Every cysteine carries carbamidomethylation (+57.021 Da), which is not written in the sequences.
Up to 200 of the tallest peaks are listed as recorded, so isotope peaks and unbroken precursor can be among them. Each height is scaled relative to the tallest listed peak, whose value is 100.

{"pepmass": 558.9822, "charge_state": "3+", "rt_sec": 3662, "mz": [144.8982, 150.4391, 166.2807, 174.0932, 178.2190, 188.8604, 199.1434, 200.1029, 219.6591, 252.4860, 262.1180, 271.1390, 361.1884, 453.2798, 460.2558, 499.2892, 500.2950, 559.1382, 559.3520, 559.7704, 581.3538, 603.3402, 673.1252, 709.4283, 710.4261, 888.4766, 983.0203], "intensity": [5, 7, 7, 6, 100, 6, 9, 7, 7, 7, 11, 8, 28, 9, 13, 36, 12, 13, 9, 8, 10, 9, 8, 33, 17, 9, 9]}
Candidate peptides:
- AQGWAPLK[GG]PLPPSAK (90%)
Modified residues: a diglycine remnant of ubiquitin on K8
Calculated mass: 1673.9253 Da
Cleavages seen: 4 of 14
Order taken from the database: A1-Q2, G3-A5, P6-K8, P9-L10, P11-K15
Peak assignments: 200.1029 is b(2), 453.2798 is internal PLK[GG], 499.2892 is y(5), 500.2950 is y(5) isotope, 581.3538 is y(10) 2+, 709.4283 is y(7), 710.4261 is y(7) isotope

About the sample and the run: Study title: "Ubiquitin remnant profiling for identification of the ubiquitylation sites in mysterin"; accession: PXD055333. Species: Homo sapiens. The digest was prepared with trypsin. MS instrument: Orbitrap Fusion Lumos | fragmentation: HCD.